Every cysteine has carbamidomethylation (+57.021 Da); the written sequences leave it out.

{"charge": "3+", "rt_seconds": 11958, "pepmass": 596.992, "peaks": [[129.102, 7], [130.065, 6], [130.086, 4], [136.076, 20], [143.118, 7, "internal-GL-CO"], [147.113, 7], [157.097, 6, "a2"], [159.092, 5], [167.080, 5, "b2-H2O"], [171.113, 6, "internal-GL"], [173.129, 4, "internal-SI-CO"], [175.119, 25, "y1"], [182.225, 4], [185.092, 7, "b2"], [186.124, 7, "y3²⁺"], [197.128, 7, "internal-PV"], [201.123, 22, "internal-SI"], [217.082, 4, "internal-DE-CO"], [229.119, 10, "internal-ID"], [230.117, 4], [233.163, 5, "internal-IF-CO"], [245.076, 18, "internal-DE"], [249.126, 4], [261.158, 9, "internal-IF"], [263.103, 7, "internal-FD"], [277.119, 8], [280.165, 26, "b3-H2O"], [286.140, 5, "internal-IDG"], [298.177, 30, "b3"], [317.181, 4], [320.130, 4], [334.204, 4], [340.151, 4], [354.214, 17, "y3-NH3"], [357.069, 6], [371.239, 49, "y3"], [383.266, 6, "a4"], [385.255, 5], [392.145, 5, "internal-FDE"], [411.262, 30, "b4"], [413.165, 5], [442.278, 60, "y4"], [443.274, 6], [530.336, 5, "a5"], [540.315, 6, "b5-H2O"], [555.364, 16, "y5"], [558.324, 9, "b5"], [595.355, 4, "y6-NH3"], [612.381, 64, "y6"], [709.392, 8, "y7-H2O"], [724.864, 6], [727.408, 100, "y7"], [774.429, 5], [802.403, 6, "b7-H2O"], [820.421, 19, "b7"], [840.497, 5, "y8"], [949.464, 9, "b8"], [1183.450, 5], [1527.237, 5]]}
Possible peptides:
#1 PSIIFFDEIDGLAPVR, very strong
Chemical formula: C84H129N19O24; Theoretical neutral mass: 1787.9458 Da; Matched intensity: 83%; Cleavages seen: 12 of 15; Precursor neutral mass: 1787.954 Da; Stretches of unproven order: P1-S2, F6-D7, P14-V15

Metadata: Biological source: Homo sapiens. Conditions of this sample: material: cultured cells; medium: RPMI 1640 with 10% fetal calf serum. Proteins were digested with trypsin. Fragmentation was carried out by HCD.